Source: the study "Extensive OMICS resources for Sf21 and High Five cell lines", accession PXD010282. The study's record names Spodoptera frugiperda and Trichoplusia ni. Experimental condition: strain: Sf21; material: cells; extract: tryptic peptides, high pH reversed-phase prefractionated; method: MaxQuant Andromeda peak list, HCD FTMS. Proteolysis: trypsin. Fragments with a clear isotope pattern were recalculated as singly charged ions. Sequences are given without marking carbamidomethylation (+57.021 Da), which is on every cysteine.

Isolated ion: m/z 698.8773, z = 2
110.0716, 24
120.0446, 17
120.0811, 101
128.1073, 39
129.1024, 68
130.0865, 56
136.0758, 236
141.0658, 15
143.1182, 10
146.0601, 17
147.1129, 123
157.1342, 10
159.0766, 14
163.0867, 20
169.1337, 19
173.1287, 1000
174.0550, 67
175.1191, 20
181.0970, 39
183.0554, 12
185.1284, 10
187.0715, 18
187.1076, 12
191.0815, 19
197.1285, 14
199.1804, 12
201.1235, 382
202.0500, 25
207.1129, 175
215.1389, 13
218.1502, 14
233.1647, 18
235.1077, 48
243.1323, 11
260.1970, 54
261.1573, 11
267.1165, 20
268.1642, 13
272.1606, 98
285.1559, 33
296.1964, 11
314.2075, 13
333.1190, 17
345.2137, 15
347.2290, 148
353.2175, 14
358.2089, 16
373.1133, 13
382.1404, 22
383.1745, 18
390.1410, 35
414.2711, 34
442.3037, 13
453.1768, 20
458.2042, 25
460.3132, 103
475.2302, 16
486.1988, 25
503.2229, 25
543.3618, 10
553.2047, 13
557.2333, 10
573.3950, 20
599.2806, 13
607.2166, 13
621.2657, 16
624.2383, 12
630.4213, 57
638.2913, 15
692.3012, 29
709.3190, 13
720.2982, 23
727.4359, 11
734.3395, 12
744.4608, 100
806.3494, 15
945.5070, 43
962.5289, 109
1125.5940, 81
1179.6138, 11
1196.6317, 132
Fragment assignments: y1+ (147.1129), y2+ (260.1970), y3+ (347.2290), y4+ (460.3132), y5+ (573.3950), y6+ (630.4213), y7+ (744.4608), y8+ (962.5289), y9+ (1125.5940), y10+ (1196.6317), b2+ (201.1235), b3+ (272.1606), y1-H2O+ (129.1024), y1-NH3+ (130.0865), y4-H2O+ (442.3037), y7-NH3+ (727.4359), y8-NH3+ (945.5070), y10-NH3+ (1179.6138), b7-H2O+ (806.3494), a2+ (173.1287), internal IA-CO (157.1342), internal IA (185.1284), internal AY-CO (207.1129), internal AY (235.1077), internal NGL (285.1559), internal LLS-H2O (296.1964), internal LLS (314.2075), internal W[Dioxidation]N (333.1190), internal YW[Dioxidation] (382.1404), internal W[Dioxidation]NG (390.1410), internal AYW[Dioxidation] (453.1768), internal W[Dioxidation]NGL (503.2229), internal YW[Dioxidation]NG (553.2047), imm. Y (136.0758)
Match: SIAYW[Dioxidation]NGLLSLK
Match confidence: very likely
Not ruled out: -
Modifications: dioxidation on W5; Elemental formula: C65H101N15O19; Share of listed intensity explained: 77%; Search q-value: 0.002; Measured neutral mass: 1395.740 Da